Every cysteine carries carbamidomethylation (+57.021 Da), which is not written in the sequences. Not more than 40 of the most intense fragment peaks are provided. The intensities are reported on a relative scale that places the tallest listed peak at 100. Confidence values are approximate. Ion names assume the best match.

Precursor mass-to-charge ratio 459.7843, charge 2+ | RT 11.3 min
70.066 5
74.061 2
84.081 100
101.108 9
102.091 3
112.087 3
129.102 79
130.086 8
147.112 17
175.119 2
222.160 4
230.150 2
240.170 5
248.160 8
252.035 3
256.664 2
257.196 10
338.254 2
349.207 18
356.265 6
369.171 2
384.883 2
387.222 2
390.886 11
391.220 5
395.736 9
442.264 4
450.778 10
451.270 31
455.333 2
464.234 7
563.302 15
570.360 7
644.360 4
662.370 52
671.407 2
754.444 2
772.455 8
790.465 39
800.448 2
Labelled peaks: 147.112 y1 +K, 248.160 y2 +T, 349.207 y3 +T, 464.234 y4 +D, 563.302 y5 +V, 662.370 y6 +V, 790.465 y7 +K, 395.736 y7^2+, 257.196 b2 +KK, 356.265 b3 +V, 455.333 b4 +V, 570.360 b5 +D, 671.407 b6 +T, 772.455 b7 +T, 129.102 y1-H2O, 130.086 y1-NH3, 230.150 y2-H2O, 644.360 y6-H2O, 387.222 y7-NH3^2+, 240.170 b2-NH3, 338.254 b3-H2O, 754.444 b7-H2O, 101.108 a1, 450.778 p-H2O^2+, 451.270 p-NH3^2+, 442.264 internal KVVD, 74.061 imm T, 84.081 imm K-NH3
Best hit: KKVVDTTK (secure, 99%)
Theoretical neutral mass: 917.5546 Da | Error: -0.6 ppm | Share of listed intensity explained: 91% | Species: Homo sapiens | Observed mass: 917.554 Da | Order not shown by the fragments: none

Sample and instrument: This one is from Homo sapiens. Recorded for this sample: strain: HEK293T; material: cells. The proteins underwent trypsin digestion. Fragmentation technique: HCD.